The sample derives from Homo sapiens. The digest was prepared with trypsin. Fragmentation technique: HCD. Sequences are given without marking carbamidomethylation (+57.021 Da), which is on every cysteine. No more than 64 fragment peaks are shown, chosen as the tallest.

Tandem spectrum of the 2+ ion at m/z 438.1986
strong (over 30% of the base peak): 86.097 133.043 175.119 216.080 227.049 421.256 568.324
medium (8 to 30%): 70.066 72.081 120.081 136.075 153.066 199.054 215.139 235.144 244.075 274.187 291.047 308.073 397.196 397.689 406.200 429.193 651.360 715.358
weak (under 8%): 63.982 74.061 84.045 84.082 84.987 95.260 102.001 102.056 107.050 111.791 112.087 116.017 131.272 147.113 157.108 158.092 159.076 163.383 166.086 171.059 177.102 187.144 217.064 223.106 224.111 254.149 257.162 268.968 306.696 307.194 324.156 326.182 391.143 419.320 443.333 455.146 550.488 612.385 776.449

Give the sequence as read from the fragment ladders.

The precursor ion at m/z 438.1986 carries charge 2+, so its neutral mass is 874.383 Da.

With water plus a proton (19.018) as the starting point, the y ladder from the C-terminus reads:
y1 175.119: +156.101 = R
y2 274.187: +99.068 = V
y3 421.256: +147.069 = F
y4 568.324: +147.068 = F
y5 715.358: +147.034 = M(+15.99)
Between the last y ion and the whole peptide (MH+): 160.03 = C(+57.02)

For the b series, read from the N-terminus and start from a proton (1.007):
b2 308.073: +307.066 = a mass that would fit C(+57.02) + M(+15.99)
b3 455.146: +147.073 = F
What is left from the last b ion to MH+ less water: 402.23 = residues not identified by this step

The assignment is CM(ox)FFVR, and calculation gives its mass as 874.383 Da.

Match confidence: confident, 99%
Peak annotations:
y4: 568.324
y1: 175.119
y3: 421.256
a1: 133.043
prec-CH4SO++: 406.200
b2-CH4SO: 244.075
y2: 274.187
imm V: 72.081
imm F: 120.081
b2: 308.073
y5-CH4SO: 651.360
prec-H2O++: 429.193
y5: 715.358
b3-CH4SO: 391.143
b3: 455.146
y1-NH3: 158.092
y2-NH3: 257.162
imm R-NH3: 112.087
y1-H2O: 157.108